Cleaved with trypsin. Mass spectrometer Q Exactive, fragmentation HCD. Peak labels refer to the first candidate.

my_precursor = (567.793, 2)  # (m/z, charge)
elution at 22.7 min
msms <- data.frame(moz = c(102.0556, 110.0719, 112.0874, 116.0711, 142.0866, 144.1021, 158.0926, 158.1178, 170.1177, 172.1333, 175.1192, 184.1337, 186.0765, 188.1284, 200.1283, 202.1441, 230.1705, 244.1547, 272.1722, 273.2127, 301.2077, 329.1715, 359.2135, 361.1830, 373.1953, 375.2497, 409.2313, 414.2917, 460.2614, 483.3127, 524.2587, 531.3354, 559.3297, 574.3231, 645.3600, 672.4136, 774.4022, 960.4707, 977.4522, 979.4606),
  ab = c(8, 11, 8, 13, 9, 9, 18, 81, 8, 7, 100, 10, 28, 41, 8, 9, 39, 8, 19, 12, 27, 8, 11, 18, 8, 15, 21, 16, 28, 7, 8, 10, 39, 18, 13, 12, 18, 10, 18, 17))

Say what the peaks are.
175.1192 y1, 361.1830 y3, 301.2077 b1, 414.2917 b2, 574.3231 b3, 645.3600 b4, 774.4022 b5, 960.4707 b7, 158.0926 y1-NH3, 273.2127 a1, 102.0556 immonium E, 112.0874 immonium R-NH3, 230.1705 cleaved tag

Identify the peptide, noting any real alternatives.
[+229.1629]-ALC[+57.0215]AEADR
ID confidence: very high, 99%

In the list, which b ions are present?
b1, b2, b3, b4, b5 and b7.

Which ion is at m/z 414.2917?
The ion observed at m/z 414.2917 is b2. It represents the first 2 residues (AL), charge 1+.